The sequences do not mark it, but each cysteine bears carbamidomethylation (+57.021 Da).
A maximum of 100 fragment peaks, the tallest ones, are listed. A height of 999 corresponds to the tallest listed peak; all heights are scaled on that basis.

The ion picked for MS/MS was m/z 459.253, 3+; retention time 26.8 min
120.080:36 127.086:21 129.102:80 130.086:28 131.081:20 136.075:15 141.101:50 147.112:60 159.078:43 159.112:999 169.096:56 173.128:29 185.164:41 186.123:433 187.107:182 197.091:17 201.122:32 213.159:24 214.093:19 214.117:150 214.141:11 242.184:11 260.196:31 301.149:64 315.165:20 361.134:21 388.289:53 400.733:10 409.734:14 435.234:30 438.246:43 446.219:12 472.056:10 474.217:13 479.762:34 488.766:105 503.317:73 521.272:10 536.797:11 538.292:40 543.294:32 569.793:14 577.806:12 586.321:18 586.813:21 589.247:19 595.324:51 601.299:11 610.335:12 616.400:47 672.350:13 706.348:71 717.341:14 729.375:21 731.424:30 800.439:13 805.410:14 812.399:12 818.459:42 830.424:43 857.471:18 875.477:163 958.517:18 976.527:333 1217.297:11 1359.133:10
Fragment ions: 147.112 [y_1 +K]; 260.196 [y_2 +L]; 388.289 [y_3 +K]; 503.317 [y_4 +D]; 616.400 [y_5 +I]; 731.424 [y_6 +D]; 818.459 [y_7 +S]; 409.734 [y_7++]; 875.477 [y_8 +G]; 438.246 [y_8++]; 976.527 [y_9 +T]; 488.766 [y_9++]; 595.324 [y_11++ +NV]; 187.107 [b_2 +SV]; 301.149 [b_3 +N]; 129.102 [y_1-H2O]; 130.086 [y_1-NH3]; 242.184 [y_2-H2O]; 800.439 [y_7-H2O]; 400.733 [y_7-H2O++]; 857.471 [y_8-H2O]; 958.517 [y_9-H2O]; 479.762 [y_9-H2O++]; 586.321 [y_11-H2O++]; 586.813 [y_11-NH3++]; 169.096 [b_2-H2O]; 159.112 [a_2]; 131.081 [int(TG-CO)]; 159.078 [int(TG)]; 173.128 [int(VT-CO)]; 186.123 [int(VN-CO)]; 201.122 [int(VT)]; 214.117 [int(VN)]; 315.165 [int(NVT)]; 361.134 [int(TGSD)]
First choice: SVNVTGSDIDKLK (prob. 99%)
PTMs: none; Chemical formula: C58H102N16O22; Share of listed intensity explained: 83%; Taxon: Caenorhabditis elegans; Order not fixed by the main ion series: S1-V2

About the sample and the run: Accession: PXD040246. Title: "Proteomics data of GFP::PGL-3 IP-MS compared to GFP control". This sample is of Caenorhabditis elegans origin. Sample details: material: embryos; treatment: heat stress (26 °C); extract: GFP-Trap immunoprecipitation. Digestion was done with trypsin. The instrument in this experiment was Orbitrap Exploris 480; ions were fragmented by HCD.